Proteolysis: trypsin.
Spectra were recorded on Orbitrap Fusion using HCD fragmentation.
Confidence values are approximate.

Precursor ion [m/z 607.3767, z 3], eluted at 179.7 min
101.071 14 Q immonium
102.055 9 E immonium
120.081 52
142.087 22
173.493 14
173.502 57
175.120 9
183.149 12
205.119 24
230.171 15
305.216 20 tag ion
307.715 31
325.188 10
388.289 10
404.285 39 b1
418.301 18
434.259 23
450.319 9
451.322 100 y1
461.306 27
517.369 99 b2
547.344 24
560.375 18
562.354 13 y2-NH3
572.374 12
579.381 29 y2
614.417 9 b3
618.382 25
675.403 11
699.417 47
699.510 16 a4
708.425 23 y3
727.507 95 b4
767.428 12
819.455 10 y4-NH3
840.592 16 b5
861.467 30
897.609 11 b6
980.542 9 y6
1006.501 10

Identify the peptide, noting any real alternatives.
[TMTpro]-VLPLIGSQEQK[TMTpro] [0.99]